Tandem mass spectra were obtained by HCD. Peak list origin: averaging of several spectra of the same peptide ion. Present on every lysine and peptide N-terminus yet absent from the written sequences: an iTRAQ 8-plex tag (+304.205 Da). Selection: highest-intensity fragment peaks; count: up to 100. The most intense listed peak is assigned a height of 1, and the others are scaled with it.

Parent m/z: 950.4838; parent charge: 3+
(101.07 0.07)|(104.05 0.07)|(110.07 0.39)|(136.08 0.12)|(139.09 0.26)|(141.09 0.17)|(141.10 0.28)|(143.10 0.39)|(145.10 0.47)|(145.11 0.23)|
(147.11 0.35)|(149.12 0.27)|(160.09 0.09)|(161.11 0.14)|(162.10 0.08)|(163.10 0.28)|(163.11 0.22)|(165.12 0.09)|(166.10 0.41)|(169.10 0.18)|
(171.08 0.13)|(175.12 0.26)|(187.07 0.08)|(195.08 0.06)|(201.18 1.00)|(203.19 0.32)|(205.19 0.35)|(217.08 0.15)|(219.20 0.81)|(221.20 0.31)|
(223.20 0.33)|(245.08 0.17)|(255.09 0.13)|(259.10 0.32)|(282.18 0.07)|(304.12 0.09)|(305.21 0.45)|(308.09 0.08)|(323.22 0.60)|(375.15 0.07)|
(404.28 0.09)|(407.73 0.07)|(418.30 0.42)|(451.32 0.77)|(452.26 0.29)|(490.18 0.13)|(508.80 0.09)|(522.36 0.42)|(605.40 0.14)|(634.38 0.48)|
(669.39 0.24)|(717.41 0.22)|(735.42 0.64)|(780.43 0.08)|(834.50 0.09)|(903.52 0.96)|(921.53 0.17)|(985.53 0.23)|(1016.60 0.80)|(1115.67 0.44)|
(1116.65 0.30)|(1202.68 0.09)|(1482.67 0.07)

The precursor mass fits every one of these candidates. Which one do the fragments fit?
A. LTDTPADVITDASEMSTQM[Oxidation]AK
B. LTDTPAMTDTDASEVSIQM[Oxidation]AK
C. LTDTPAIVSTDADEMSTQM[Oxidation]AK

The answer is C. Count the b and y ions that match: 8 for A, 7 for B and 10 for C.

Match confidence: 0.99
Matched peaks: 903.52 is b6, 1016.60 is b7, 451.32 is y1, 735.42 is b4, 634.38 is b3, 305.21 is whole tag, 1115.67 is b8, 522.36 is y2, 418.30 is b1, 669.39 is y3, 985.53 is y6, 717.41 is b4-H2O, 921.53 is y6-CH4SO, 605.40 is y3-CH4SO, 834.50 is y5-CH4SO, 304.12 is int STD, 780.43 is y4-NH3, 375.15 is int STDA, 282.18 is int PAI, 101.07 is imm(Q), 104.05 is imm(M)